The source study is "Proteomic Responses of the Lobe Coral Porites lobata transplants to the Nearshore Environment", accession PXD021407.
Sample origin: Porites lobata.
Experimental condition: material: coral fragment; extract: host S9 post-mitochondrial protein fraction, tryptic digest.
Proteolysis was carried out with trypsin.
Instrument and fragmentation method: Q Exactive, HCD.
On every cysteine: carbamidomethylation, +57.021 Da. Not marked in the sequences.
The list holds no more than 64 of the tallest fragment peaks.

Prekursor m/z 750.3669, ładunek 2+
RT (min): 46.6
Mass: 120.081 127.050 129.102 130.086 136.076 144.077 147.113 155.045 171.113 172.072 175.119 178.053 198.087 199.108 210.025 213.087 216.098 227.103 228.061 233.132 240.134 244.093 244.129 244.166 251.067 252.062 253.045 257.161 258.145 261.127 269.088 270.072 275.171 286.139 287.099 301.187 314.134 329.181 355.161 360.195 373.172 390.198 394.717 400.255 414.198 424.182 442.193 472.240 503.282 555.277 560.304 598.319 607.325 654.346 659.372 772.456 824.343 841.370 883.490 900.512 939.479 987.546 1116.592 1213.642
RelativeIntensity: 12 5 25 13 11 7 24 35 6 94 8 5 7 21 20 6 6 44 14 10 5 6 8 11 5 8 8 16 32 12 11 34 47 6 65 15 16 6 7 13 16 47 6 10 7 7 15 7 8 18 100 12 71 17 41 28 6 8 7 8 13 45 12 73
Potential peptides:
  NGDPESQLVGIDQK (highly likely)
PTMs: none | Precursor mass error: -4.7 ppm | Matched intensity: 83% | Cleavages seen: 12 of 13 | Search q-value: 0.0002 | Protein: Glutathione S-transferase omega (PLOB_00000098, A0ABN8MV06) | Residues: 226-239 | Neutral mass: 1498.719 Da
Peak annotations: 560.304: y5, 172.072: b2, 1213.642: y11, 607.325: y11²⁺, 287.099: b3, 275.171: y2, 390.198: y3, 987.546: y9, 227.103: int. PE, 659.372: y6, 155.045: b2-NH3, 270.072: b3-NH3, 258.145: y2-NH3, 772.456: y7, 129.102: y1-H2O, 147.113: y1, 199.108: int. PE-CO, 555.277: int. PESQL, 654.346: int. PESQLV, 257.161: y2-H2O, 314.134: int. PES, 373.172: y3-NH3, 442.193: int. PESQ, 130.086: y1-NH3, 598.319: y11-H2O²⁺, 1116.592: y10, 269.088: b3-H2O, 503.282: y4, 900.512: y8, 841.370: b8, 144.077: a2, 198.087: int. SQ-H2O, 414.198: int. GIDQ, 883.490: y8-NH3, 171.113: int. GI, 286.139: int. GID, 329.181: int. SQL, 244.093: int. DQ, 213.087: int. DP, 216.098: int. SQ, 824.343: b8-NH3